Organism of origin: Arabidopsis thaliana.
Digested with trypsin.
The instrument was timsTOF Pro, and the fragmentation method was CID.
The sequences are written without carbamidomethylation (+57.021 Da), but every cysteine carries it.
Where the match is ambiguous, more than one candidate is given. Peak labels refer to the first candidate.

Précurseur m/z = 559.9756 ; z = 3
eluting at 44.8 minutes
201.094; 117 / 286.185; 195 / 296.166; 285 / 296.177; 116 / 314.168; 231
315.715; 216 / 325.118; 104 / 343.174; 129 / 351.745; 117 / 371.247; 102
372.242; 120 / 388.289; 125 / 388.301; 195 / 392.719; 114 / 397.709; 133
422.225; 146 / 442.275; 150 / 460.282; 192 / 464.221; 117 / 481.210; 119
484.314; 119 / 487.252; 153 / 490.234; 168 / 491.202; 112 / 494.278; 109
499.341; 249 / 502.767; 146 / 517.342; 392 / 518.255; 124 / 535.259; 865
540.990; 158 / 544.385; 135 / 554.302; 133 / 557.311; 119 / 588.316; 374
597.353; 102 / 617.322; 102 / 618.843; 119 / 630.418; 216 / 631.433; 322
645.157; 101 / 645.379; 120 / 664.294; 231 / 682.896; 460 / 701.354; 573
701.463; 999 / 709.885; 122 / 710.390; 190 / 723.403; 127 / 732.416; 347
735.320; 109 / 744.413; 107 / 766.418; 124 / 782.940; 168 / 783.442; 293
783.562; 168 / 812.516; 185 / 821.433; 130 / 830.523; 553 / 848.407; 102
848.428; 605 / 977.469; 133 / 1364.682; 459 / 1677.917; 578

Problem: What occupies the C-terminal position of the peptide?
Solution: Lysine, written K.

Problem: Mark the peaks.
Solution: 388.289 (y(3) +KLK) | 517.342 (y(4) +E) | 630.418 (y(5) +L) | 315.715 (y(5)²⁺) | 701.463 (y(6) +A) | 618.843 (y(11)²⁺) | 732.416 (y(13)²⁺ +VK) | 782.940 (y(14)²⁺ +T) | 314.168 (b(3) +(+42.01)-ATV) | 442.275 (b(4) +K) | 701.354 (b(7) +DSG) | 848.407 (b(8) +F) | 977.469 (b(9) +E) | 766.418 (b(14)²⁺) | 723.403 (y(13)-H2O²⁺) | 296.166 (b(3)-H2O) | 554.302 (p-NH3³⁺) | 1677.917 (p) | 484.314 (internal-LEKL) | 783.442 (y(14)²⁺ isotope)

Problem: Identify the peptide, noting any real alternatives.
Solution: (+42.01)-ATVKDSGFEALEKLK - high